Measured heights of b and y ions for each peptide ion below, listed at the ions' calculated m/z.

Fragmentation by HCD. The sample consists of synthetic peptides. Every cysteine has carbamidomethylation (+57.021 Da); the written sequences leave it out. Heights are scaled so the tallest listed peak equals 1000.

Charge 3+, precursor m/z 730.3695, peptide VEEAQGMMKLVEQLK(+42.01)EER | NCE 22
	980.995   1000 "y16++"
	816.926   560 "y13++"
	229.118   450 "b2"
	916.474   350 "y15++"
	880.955   310 "y14++"
	973.495   260 "y7"
	603.310   210 "y4"
	1045.516   160 "y17++"
	358.161   150 "b3"
	608.807   120 "b11++"
	429.198   110 "b4"
	557.257   110 "b5"
	716.394   110 "y5"
	737.357   110 "b13++"
	559.273   100 "b10++"
	844.452   100 "y6"
	433.204   90 "y3"
	722.895   80 "y11++"
	673.328   70 "b12++"
	793.899   70 "b14++"
	487.251   60 "y7++"
	788.415   60 "y12++"
	304.162   50 "y2"
	422.730   50 "y6++"
	1072.563   50 "y8"
	1117.538   50 "b10"
	1216.606   50 "b11"
	657.375   40 "y10++"
	878.952   40 "b15++"
	175.119   30 "y1"
	502.731   30 "b9++"
	745.319   30 "b7"
	876.359   30 "b8"
	1007.995   30 "b17++"
	614.278   20 "b6"
	302.158   10 "y4++"
	358.701   10 "y5++"
	536.785   10 "y8++"
	943.474   10 "b16++"
	1004.454   10 "b9"
	1345.649   10 "b12"

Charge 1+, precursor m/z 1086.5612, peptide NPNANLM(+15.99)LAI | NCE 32
	397.183   1000 "b4"
	212.103   768 "b2"
	624.310   697 "b6"
	511.226   556 "b5"
	771.345   354 "b7"
	326.146   283 "b3"
	955.467   131 "b9"
	463.258   101 "y4"
	972.518   101 "y9"
	884.429   91 "b8"

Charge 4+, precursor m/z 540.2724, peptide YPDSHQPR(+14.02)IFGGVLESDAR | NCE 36
	246.156   1000 "y2"
	577.258   700 "y5"
	685.336   660 "b12++"
	448.215   520 "y4"
	734.870   330 "b13++"
	690.342   230 "y6"
	175.119   160 "y1"
	361.183   110 "y3"
	715.891   110 "y13++"
	728.300   80 "b6"
	656.825   60 "b11++"
	376.150   50 "b3"
	498.238   50 "b8++"
	791.412   50 "b14++"
	1369.665   50 "b12"
	600.241   40 "b5"
	779.920   40 "y14++"
	261.123   30 "b2"
	463.182   30 "b4"
	628.315   30 "b10++"
	665.673   30 "y18+++"
	554.780   10 "b9++"
	848.450   10 "y15++"
	891.966   10 "y16++"
	949.479   10 "y17++"

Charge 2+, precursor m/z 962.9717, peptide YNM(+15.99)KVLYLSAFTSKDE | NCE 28
	884.400   1000 "y8"
	1273.631   950 "y11"
	652.312   900 "b5"
	889.445   850 "b15++"
	1160.547   850 "y10"
	997.484   800 "y9"
	579.262   750 "y5"
	765.396   700 "b6"
	478.214   650 "y4"
	391.182   600 "y3"
	425.149   550 "b3"
	726.330   550 "y6"
	1372.699   500 "y12"
	278.114   450 "b2"
	553.244   400 "b4"
	824.419   400 "y14++"
	928.460   400 "b7"
	1041.544   400 "b8"
	797.368   350 "y7"
	881.440   300 "y15++"
	1500.794   200 "y13"
	750.901   150 "y13++"
	831.932   150 "b14++"
	1128.576   150 "b9"
	1199.613   150 "b10"
	1346.681   150 "b11"
	1447.729   100 "b12"
	263.087   50 "y2"

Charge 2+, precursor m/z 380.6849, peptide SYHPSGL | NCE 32
	388.162   1000 "b3"
	132.102   550 "y1"
	189.123   210 "y2"
	373.208   210 "y4"
	629.268   130 "b6"
	276.155   50 "y3"
	572.246   40 "b5"
	510.267   30 "y5"
	485.214   20 "b4"

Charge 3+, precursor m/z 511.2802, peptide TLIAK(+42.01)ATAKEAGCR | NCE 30
	659.351   1000 "y12++"
	602.809   600 "y11++"
	567.290   220 "y10++"
	215.139   210 "b2"
	963.468   100 "y9"
	892.431   80 "y8"
	482.237   60 "y9++"
	592.251   50 "y5"
	791.383   50 "y7"
	463.208   40 "y4"
	715.893   40 "y13++"
	720.346   40 "y6"
	328.223   20 "b3"
	392.171   20 "y3"
	446.719   20 "y8++"
	175.119   10 "y1"
	1133.573   10 "y10"

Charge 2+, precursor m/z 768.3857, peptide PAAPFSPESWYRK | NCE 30
	648.822   1000 "y10++"
	1296.637   890 "y10"
	240.134   790 "b3"
	169.097   650 "b2"
	684.341   630 "y11++"
	965.484   580 "y7"
	1052.516   310 "y8"
	1199.584   150 "y9"
	526.762   120 "y8++"
	1367.674   120 "y11"
	571.287   110 "b6"
	739.389   100 "y5"
	719.859   70 "y12++"
	484.255   50 "b5"
	600.296   50 "y9++"
	1438.711   50 "y12"
	337.187   40 "b4"
	466.277   40 "y3"
	483.246   40 "y7++"
	868.431   30 "y6"
	147.113   20 "y1"
	303.214   20 "y2"
	652.357   20 "y4"
	695.333   20 "b12++"

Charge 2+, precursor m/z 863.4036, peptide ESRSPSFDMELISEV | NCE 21
	696.827   1000 "b12++"
	1392.646   780 "b12"
	640.285   740 "b11++"
	334.161   700 "y3"
	804.864   500 "b14++"
	740.343   460 "b13++"
	1279.562   440 "b11"
	217.082   340 "b2"
	447.245   290 "y4"
	1166.478   240 "b10"
	247.129   140 "y2"
	560.329   100 "y5"
	1037.436   100 "b9"
	583.743   90 "b10++"
	791.368   90 "b7"
	689.372   80 "y6"
	1479.678   50 "b13"
	460.215   40 "b4"
	906.395   40 "b8"

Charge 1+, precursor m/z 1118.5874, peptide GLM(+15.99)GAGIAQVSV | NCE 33
	503.228   1000 "b6"
	446.207   977 "b5"
	616.312   802 "b7"
	687.349   500 "b8"
	318.148   360 "b3"
	815.408   279 "b9"
	375.170   233 "b4"
	914.476   174 "b10"
	171.113   163 "b2"
	205.118   116 "y2"
	432.245   116 "y4"
	304.187   70 "y3"
	1001.508   23 "b11"

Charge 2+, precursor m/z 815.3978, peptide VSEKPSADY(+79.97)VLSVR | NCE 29
	1186.550   1000 "y10"
	657.826   190 "y11++"
	765.864   120 "y13++"
	593.779   100 "y10++"
	444.245   90 "b4"
	816.402   70 "y6"
	1089.498   70 "y9"
	175.119   50 "y1"
	316.150   50 "b3"
	931.428   50 "y7"
	722.348   40 "y12++"
	1002.466   40 "y8"
	361.219   30 "y3"
	187.108   20 "b2"
	274.187   20 "y2"
	474.303   20 "y4"
	541.298   20 "b5"
	1269.576   20 "b11"
	628.330   10 "b6"

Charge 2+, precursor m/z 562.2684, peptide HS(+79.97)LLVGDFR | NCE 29
	322.187   1000 "y2"
	819.472   210 "y7"
	593.304   170 "y5"
	802.349   170 "b7"
	305.065   150 "b2"
	706.388   150 "y6"
	494.236   140 "y4"
	986.471   110 "y8"
	531.233   100 "b4"
	630.301   70 "b5"
	175.119   60 "y1"
	418.149   30 "b3"

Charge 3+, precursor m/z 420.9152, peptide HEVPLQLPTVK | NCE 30
	366.177   1000 "b3"
	444.282   690 "y4"
	576.314   350 "b5"
	557.366   300 "y5"
	463.230   210 "b4"
	704.373   210 "b6"
	267.109   200 "b2"
	147.113   150 "y1"
	246.181   150 "y2"
	685.424   150 "y6"
	232.119   120 "b4++"
	347.229   100 "y3"
	222.644   90 "y4++"
	448.284   90 "y8++"
	288.661   10 "b5++"

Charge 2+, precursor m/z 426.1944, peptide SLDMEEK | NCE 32
	651.265   1000 "y5"
	276.155   360 "y2"
	536.238   300 "y4"
	201.123   280 "b2"
	147.113   230 "y1"
	405.198   150 "y3"
	764.349   70 "y6"
	316.150   60 "b3"

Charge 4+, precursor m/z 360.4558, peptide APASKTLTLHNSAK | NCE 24
	456.593   1000 "y13+++"
	424.242   580 "y12+++"
	419.225   250 "y4"
	147.113   200 "y1"
	556.284   200 "y5"
	600.341   200 "y11++"
	385.711   190 "y7++"
	442.253   180 "y8++"
	169.097   160 "b2"
	492.777   130 "y9++"
	635.859   130 "y12++"
	278.646   100 "y5++"
	770.416   100 "y7"
	335.188   90 "y6++"
	400.563   80 "y11+++"
	669.368   80 "y6"
	305.182   70 "y3"
	556.825   70 "y10++"
	240.134   60 "b3"
	407.891   50 "b12+++"
	455.261   40 "b5"
	218.150   30 "y2"
	328.854   30 "y9+++"
	611.333   30 "b12++"